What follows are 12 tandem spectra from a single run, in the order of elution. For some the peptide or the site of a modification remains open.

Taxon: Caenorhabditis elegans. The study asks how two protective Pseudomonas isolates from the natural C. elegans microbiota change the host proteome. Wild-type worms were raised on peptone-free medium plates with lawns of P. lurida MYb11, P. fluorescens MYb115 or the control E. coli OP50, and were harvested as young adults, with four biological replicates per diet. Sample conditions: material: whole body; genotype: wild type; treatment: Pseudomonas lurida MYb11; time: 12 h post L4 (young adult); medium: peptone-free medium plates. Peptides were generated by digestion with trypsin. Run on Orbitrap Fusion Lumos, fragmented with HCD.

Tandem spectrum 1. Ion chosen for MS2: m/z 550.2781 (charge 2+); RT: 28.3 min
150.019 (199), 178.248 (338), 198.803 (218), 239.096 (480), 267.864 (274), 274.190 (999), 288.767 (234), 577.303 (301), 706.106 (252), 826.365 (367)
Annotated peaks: 274.190: y2+ +VR | 577.303: y5+ +STD | 826.365: b8+
Candidate peptides:
1. SLNHASTDVR, probability 50%

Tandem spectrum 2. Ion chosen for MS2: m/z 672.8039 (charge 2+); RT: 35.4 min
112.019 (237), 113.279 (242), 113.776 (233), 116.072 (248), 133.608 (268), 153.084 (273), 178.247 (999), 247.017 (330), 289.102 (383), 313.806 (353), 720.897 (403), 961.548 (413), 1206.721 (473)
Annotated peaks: none made
Candidate peptides: unidentified

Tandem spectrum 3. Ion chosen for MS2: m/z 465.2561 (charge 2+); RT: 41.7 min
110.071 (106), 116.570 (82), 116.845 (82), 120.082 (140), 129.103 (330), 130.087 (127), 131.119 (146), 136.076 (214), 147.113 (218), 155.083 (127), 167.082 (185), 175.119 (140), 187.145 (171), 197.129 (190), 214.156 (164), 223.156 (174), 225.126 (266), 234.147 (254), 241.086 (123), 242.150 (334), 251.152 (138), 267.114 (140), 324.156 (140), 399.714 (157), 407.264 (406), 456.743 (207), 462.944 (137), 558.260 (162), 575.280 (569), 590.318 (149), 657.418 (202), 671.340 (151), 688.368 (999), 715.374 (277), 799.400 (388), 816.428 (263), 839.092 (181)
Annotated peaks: 147.113: y1+ +K | 575.280: y5+ | 688.368: y6+ +L | 816.428: y7+ +Q | 242.150: b2+ +LQ | 129.103: y1-H2O+ | 130.087: y1-NH3+ | 671.340: y6-NH3+ | 799.400: y7-NH3+ | 399.714: y7-H2O++ | 225.126: b2-NH3+ | 214.156: a2+ | 456.743: p-NH3++
Candidate peptides:
1. LQLGQQDK, probability 80%

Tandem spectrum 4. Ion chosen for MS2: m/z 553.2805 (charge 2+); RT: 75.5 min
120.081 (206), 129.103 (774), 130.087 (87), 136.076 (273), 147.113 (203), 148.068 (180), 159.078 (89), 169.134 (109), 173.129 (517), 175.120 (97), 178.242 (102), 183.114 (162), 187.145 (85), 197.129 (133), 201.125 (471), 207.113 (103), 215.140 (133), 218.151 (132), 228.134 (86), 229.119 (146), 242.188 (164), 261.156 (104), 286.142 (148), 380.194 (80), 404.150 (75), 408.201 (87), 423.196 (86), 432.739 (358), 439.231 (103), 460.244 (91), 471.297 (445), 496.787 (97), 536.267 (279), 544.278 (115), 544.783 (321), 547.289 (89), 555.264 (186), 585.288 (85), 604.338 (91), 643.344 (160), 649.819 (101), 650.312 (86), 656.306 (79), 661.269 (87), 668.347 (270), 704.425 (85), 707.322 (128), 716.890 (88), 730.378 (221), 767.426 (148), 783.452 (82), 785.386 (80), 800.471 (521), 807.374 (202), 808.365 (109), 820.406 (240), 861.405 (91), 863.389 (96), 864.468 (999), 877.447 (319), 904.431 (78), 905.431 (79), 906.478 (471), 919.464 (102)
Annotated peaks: 147.113: y1+ +K | 261.156: y2+ +N | 471.297: y4+ +PI | 643.344: y6+ +GD | 730.378: y7+ +S | 877.447: y8+ +F | 439.231: y8++ | 229.119: b2+ +EV | 129.103: y1-H2O+ | 130.087: y1-NH3+ | 201.125: a2+ | 544.278: p-H2O++ | 120.081: immonium F
Candidate peptides:
1. EVFSGDPINK, probability 90%
Matched intensity: 28%
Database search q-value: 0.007

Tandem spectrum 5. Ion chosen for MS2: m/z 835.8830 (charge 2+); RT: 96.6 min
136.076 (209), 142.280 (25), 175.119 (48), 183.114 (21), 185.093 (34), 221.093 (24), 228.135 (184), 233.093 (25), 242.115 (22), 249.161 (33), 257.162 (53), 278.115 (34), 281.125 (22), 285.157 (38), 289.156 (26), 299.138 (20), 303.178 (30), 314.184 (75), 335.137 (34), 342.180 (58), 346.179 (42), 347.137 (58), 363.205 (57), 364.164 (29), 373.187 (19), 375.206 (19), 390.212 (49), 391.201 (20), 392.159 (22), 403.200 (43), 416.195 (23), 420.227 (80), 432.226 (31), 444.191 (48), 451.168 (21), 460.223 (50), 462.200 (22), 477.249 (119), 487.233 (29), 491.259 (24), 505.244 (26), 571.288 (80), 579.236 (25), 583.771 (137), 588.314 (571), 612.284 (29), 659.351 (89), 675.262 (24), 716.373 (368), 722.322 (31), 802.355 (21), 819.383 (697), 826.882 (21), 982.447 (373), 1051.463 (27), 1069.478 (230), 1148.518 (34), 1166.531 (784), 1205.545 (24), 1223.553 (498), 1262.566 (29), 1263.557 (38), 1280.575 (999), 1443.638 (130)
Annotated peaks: none made
Candidate peptides: no confident match

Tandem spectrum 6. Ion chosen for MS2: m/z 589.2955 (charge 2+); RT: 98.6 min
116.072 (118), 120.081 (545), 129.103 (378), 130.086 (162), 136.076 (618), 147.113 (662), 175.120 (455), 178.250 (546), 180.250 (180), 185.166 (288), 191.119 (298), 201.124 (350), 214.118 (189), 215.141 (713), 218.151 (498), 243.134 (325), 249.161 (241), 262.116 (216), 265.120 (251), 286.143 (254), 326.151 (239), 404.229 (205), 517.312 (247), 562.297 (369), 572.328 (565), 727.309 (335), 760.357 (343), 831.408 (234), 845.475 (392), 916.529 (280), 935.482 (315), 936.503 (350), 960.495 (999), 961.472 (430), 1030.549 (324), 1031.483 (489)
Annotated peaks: none made
Candidate peptides: not identified

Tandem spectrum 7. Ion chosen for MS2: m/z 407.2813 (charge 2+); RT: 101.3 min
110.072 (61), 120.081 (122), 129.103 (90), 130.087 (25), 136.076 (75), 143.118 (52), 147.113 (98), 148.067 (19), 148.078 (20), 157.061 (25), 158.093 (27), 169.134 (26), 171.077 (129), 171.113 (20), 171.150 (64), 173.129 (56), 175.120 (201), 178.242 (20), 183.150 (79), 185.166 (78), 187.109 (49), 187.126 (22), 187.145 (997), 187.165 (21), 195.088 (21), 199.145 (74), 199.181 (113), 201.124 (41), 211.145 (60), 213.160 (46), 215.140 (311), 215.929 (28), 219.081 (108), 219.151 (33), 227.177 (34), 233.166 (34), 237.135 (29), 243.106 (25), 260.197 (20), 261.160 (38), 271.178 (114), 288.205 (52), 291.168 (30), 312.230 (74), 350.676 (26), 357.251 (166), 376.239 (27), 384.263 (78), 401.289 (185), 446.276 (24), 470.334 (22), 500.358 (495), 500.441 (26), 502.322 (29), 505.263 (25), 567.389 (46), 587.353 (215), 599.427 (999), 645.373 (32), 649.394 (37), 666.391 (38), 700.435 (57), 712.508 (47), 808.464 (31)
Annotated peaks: 175.120: y1+ +R | 288.205: y2+ +I | 401.289: y3+ +I | 500.358: y4+ +V | 599.427: y5+ +V | 712.508: y6+ +L | 215.140: b2+ +TL | 158.093: y1-NH3+ | 271.178: y2-NH3+ | 384.263: y3-NH3+ | 187.145: a2+ | 171.150: VV-CO internal | 185.166: LV-CO internal | 199.145: VV internal | 199.181: II-CO internal | 213.160: LV internal | 227.177: II internal | 312.230: LVV internal
Candidate peptides:
1. TLVVIIR, probability 98%
Matched intensity: 64%
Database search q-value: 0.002

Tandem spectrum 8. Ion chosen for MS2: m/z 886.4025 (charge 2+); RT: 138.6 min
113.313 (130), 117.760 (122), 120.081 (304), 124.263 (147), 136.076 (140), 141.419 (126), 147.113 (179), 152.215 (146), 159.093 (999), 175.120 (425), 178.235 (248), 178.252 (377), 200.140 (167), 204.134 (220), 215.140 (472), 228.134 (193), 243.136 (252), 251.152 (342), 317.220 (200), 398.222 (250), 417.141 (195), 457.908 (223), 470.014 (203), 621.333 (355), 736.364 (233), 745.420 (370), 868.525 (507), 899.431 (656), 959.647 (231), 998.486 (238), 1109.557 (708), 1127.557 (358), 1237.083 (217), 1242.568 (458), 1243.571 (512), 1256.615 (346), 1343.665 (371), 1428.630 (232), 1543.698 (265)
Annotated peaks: none made
Candidate peptides: none found

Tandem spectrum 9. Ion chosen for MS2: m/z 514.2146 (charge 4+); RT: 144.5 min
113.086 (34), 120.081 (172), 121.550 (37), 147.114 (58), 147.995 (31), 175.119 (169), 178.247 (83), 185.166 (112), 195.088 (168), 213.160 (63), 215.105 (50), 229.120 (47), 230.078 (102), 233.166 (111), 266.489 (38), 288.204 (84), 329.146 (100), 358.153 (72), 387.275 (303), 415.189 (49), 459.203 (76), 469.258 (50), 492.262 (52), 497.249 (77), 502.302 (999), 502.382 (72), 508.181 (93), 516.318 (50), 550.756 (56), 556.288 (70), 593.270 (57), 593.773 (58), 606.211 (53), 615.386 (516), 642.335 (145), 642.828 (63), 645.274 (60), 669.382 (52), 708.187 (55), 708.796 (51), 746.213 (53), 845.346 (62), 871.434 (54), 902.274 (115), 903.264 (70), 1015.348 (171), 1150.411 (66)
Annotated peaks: none made
Candidate peptides: unassigned

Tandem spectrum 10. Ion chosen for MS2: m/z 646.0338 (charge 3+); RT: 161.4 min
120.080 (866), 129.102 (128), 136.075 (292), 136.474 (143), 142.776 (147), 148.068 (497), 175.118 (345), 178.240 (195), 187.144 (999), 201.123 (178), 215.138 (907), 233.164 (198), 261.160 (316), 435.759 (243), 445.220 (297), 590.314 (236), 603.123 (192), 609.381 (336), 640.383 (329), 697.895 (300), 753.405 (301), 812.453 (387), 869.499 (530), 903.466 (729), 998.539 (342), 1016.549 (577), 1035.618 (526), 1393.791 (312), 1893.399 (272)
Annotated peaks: none made
Candidate peptides: no reliable match

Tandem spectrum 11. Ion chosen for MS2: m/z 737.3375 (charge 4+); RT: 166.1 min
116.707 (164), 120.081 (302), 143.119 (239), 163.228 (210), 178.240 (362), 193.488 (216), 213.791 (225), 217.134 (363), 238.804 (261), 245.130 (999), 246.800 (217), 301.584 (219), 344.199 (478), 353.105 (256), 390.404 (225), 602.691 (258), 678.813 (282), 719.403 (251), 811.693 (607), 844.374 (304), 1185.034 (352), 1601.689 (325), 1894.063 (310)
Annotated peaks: none made
Candidate peptides: not identified

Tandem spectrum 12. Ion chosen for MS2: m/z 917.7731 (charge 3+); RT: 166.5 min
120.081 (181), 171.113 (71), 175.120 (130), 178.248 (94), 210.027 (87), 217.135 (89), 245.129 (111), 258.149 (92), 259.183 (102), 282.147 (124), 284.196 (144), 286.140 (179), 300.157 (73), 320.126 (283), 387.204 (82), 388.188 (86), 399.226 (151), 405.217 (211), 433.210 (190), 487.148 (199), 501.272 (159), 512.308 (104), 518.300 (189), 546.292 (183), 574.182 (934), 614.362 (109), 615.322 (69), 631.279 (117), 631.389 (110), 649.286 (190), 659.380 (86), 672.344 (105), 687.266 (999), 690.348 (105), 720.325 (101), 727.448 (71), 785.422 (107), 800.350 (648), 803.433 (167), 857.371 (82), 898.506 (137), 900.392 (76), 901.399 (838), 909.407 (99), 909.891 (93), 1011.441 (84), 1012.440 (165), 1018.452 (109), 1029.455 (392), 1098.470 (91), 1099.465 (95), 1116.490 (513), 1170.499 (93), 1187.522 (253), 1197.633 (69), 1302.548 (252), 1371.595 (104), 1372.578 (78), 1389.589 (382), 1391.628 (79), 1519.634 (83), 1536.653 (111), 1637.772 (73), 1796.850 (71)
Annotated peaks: none made
Candidate peptides: no peptide assigned